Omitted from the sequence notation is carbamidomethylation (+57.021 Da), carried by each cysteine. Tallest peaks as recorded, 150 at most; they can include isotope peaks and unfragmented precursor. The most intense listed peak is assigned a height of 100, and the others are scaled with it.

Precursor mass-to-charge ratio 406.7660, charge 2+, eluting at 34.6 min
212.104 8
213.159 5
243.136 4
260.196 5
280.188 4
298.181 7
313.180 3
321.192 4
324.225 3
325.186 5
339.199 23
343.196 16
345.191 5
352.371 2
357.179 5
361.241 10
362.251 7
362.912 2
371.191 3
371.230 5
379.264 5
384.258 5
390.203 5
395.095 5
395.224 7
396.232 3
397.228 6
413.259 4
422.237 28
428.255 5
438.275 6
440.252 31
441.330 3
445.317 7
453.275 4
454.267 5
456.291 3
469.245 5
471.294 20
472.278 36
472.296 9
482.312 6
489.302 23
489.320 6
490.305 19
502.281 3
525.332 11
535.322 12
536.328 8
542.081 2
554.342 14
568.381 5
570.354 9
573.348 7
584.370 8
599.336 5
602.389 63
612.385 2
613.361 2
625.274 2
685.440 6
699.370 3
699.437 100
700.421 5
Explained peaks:
260.20: y2 +LK
361.24: y3 +T
489.30: y4 +Q
602.39: y5 +I
699.44: y6 +P
324.23: b3 +IPI
471.29: y4-H2O
472.28: y4-NH3
584.37: y5-H2O
535.32: b5-H2O
325.19: int. IQT-H2O
339.20: int. PIQ
343.20: int. IQT
440.25: int. PIQT
472.30: y4-H2O isotope
536.33: b5-H2O isotope
First choice: IPIQTLK
Match probability: 0.98
Next best: none
PTMs: none
Elemental formula: C38H69N9O10
Matched intensity: 57%
Measured neutral mass: 811.517 Da

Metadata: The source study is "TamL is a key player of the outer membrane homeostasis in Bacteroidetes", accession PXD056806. This sample is of Flavobacterium johnsoniae origin. Sample details: medium: CYE medium. Proteolytic enzyme: trypsin. Data were collected on timsTOF Pro.